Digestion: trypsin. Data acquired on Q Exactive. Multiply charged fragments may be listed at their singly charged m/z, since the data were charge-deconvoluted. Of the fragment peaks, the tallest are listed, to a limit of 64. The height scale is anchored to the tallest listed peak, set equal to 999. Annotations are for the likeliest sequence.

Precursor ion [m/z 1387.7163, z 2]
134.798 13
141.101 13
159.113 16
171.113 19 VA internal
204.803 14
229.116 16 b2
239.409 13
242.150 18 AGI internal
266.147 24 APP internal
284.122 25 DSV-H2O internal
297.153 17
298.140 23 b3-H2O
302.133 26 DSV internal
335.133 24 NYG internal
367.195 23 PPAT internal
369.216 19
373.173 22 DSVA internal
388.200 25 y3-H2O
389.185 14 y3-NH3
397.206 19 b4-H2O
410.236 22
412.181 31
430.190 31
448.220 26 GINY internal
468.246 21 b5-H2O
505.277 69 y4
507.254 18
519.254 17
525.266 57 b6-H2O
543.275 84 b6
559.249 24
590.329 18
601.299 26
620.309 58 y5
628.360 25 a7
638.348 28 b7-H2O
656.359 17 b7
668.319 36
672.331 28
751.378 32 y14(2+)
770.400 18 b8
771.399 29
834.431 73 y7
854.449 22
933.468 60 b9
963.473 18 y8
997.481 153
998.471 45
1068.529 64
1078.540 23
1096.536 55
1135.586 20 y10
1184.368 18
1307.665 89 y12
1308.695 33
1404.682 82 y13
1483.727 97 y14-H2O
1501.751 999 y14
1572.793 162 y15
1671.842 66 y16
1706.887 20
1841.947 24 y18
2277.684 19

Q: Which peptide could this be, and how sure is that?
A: IDSVAGINYGLVAPPATTAETLDVQMK (very high, 99%)

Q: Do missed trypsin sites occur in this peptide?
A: No missed cleavages.

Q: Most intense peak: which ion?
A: What appears at m/z 1501.751 is y14, namely the last 14 residues (PPATTAETLDVQMK), charge 1+.

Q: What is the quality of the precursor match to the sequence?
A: Against the calculated m/z of 1387.7177, the error is -1.0 ppm.